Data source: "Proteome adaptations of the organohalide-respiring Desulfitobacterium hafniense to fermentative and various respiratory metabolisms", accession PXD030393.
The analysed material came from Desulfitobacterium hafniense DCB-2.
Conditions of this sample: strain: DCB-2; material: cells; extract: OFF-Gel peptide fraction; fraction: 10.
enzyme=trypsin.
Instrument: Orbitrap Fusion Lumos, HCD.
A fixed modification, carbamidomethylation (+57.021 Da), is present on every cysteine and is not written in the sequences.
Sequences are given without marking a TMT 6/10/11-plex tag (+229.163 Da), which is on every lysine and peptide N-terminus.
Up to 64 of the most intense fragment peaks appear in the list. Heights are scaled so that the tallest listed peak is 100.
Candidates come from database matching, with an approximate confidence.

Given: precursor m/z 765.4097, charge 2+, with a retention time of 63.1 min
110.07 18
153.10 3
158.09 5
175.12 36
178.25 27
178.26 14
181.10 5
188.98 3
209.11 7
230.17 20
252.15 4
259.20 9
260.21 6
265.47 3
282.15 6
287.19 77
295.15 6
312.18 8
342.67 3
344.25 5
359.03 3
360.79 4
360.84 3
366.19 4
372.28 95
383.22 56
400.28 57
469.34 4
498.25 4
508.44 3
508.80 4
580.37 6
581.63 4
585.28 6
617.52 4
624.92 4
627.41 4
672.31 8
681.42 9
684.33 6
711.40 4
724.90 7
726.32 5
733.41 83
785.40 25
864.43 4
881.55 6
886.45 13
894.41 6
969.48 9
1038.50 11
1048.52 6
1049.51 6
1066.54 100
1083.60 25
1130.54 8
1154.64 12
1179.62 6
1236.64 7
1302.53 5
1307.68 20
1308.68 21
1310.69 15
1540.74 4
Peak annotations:
mz,ion
1066.54,y10-CH4SO
372.28,a2
733.41,parent-CH4SO(2+)
287.19,b1
400.28,b2
383.22,y3
175.12,y1
1083.60,b9-CH4SO
785.40,y7
230.17,intact tag
110.07,imm(H)
886.45,y8
1154.64,b10-CH4SO
259.20,a1
681.42,b5-CH4SO
969.48,y9-CH4SO
1130.54,y10
312.18,y2
672.31,y6
209.11,int(AH)
580.37,b4-CH4SO
1179.62,y11-CH4SO
585.28,y5
295.15,y2-NH3
158.09,y1-NH3
498.25,y4
366.19,y3-NH3
469.34,a3
Peptide call: GIPM(ox)TLSSDAHR (confidence 0.99)
Modified residues: oxidation on M4; Formula: C61[13C]4H109N18[15N]O21S; Calculated mass: 1528.7871 Da; Precursor mass error: +11.6 ppm; Bond coverage: 10 of 11; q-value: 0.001